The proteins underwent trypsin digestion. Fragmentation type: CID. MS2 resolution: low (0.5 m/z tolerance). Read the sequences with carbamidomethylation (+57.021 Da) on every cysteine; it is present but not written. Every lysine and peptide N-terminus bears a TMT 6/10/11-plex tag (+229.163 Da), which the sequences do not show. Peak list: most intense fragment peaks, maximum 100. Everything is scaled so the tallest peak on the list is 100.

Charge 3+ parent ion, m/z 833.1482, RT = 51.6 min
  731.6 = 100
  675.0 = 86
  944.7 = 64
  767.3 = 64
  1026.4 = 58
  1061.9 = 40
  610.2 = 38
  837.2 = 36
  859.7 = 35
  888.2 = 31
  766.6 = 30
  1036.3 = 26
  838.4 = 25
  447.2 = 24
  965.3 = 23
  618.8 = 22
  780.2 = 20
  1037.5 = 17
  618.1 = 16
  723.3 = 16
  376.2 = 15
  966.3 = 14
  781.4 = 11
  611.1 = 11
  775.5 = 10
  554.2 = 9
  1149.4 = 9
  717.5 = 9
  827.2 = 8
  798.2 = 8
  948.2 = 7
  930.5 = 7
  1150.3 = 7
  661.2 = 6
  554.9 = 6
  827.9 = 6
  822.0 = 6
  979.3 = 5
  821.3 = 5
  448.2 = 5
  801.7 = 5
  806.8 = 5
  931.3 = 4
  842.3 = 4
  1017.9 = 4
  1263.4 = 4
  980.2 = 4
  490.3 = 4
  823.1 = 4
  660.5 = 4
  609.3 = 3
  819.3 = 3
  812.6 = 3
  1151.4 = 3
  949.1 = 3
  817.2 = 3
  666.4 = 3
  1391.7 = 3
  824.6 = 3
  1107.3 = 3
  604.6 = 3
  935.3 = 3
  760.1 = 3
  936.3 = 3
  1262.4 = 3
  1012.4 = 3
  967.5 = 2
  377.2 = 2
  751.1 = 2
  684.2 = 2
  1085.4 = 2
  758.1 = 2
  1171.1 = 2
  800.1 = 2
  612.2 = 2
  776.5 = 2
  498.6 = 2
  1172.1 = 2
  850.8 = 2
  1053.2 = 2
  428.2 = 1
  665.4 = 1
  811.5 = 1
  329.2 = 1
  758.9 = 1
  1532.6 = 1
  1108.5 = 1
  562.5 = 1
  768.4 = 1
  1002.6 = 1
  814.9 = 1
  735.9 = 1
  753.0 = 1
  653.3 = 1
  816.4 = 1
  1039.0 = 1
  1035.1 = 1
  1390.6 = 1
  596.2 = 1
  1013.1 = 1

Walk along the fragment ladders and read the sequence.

Converting the precursor at m/z 833.1482 (3+) to neutral mass gives 2496.423 Da.

In the y series, reading runs from the C-terminus and begins at water plus a proton (19.018):
y1 376.2: +357.2 = K(+229.16)
y2 447.2: +71.0 = A
y3 610.2: +163.0 = Y
y4 723.3: +113.1 = L/I
y5 780.2: +56.9 = G
y6 837.2: +57.0 = G
y7 965.3: +128.1 = Q
y8 1036.3: +71.0 = A
y9 1149.4: +113.1 = L/I
y10 1262.4: +113.0 = L/I
Gap from the last y ion to MH+: 1235.0 = a stretch that the mass alone does not identify

b series, N-terminal end first, starting from the mass of a proton (1.007):
b(n) 684.2: +683.2 = perhaps K(+229.16) + P, after taking off the terminal +229.16 (order unknown)
b(n) 842.3: +158.1 = perhaps A + S, or G + T (order unknown)
b(n) 979.3: +137.0 = H
b(n) 1107.3: +128.0 = Q

Between the cleavages of b 1107.3 and y 1262.4, by the precursor mass: 128.7 = Q

Putting the steps together: {683.2}{158.1}HQQLLAQGGLYAK. This is not a full sequence. I and L are not distinguished.

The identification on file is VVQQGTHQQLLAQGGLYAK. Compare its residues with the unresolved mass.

(tmt)-VVQQ accounts for the 683.2 gap (calc. 683.417).
GT accounts for the 158.1 gap (calc. 158.069).
Total: 2496.422 Da calculated, 2496.423 Da from the precursor.

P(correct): 0.99
Annotated peaks: b11++ (731.6), b10++ (675.0), b16++ (944.7), b12++ (767.3), b17++ (1026.4), b18++ (1061.9), y3 (610.2), y6 (837.2), b14++ (859.7), b15++ (888.2), y8 (1036.3), y6 iso1 (838.4), y2 (447.2), y7 (965.3), y5 (780.2), y8 iso1 (1037.5), b9++ (618.1), y4 (723.3), y1 (376.2), y7 iso1 (966.3), y5 iso1 (781.4), y3 iso1 (611.1), b8++ (554.2), y9 (1149.4), p-H2O+++ (827.2), y7-NH3 (948.2), y9 iso1 (1150.3), b7 (979.3), y2 iso1 (448.2), b6 (842.3), b7 iso1 (980.2), b7++ (490.3), y7-NH3 iso1 (949.1), b8 (1107.3), y10 (1262.4), y1 iso1 (377.2), b4 (684.2), b8 iso1 (1108.5)